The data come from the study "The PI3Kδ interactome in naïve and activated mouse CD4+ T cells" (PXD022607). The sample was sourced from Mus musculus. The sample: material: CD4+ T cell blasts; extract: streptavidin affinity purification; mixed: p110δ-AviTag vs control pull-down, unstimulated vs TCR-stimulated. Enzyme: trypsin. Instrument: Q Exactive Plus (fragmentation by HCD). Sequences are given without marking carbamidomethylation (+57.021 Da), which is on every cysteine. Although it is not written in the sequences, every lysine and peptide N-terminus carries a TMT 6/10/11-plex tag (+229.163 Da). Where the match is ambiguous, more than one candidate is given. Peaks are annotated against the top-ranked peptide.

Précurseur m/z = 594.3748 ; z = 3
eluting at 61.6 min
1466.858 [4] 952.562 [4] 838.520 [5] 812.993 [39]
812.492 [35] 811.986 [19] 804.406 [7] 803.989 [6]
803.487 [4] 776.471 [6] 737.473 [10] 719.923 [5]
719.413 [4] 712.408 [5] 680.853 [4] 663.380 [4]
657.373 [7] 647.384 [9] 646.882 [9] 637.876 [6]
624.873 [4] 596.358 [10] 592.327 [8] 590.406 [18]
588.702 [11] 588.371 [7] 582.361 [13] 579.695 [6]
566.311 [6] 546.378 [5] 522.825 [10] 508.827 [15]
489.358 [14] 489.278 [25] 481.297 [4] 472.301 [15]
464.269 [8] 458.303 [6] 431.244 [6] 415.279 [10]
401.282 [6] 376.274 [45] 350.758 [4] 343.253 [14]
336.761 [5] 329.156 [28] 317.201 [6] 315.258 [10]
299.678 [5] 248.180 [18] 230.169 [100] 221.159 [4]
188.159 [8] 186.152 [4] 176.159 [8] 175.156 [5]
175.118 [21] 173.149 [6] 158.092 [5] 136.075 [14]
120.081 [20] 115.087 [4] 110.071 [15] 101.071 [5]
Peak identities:
376.27  y1
489.36  y2
590.41  y3
737.47  y4
838.52  y5
952.56  y6
343.25  b1
350.76  b2^2
415.28  b3^2
472.30  b4^2
522.83  b5^2
596.36  b6^2
646.88  b7^2
637.88  b7-18^2
315.26  a1
588.37  p-18^3
588.70  p-17^3
120.08  immonium F
230.17  whole tag
647.38  b7^2 iso1
Putative peptide: LKENTFTIK
ID confidence: almost certain
Theoretical neutral mass: 1780.1067 Da
Mass error: -2.3 ppm
Bonds covered: 8 of 8
Residues the ladder does not order: none